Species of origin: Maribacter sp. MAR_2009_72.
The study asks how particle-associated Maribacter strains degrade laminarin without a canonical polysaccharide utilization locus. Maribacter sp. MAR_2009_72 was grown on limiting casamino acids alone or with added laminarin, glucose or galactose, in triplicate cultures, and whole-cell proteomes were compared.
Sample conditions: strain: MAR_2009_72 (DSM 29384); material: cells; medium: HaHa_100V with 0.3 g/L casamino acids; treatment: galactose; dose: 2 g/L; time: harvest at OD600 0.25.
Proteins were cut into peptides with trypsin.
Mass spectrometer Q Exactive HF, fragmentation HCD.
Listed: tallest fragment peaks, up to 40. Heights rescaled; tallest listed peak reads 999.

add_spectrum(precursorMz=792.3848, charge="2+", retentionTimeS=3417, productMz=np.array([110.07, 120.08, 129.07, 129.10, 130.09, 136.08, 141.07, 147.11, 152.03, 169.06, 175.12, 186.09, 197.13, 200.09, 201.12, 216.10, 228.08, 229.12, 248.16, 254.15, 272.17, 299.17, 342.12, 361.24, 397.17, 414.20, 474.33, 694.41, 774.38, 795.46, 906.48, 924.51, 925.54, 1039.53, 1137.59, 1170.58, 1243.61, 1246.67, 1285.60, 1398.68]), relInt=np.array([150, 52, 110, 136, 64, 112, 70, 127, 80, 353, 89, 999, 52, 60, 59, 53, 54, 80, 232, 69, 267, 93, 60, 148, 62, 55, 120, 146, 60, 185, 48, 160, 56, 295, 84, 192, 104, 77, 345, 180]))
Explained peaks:
y1: 147.11
y2: 248.16
y3: 361.24
y4: 474.33
y6: 694.41
y7: 795.46
y8: 924.51
y9: 1039.53
y10: 1170.58
y11: 1285.60
y12: 1398.68
b2: 186.09
b3: 299.17
b4: 414.20
y1-H2O: 129.10
y1-NH3: 130.09
y8-H2O: 906.48
b2-NH3: 169.06
b4-NH3: 397.17
internal LD-CO: 201.12
internal LD: 229.12
Imm-Y: 136.08
Peptide call: GQLDMDETGYLITK (prob. 70%); GQLDMDETGYIITK (prob. 25%)
The sequence fits with Ile and with Leu.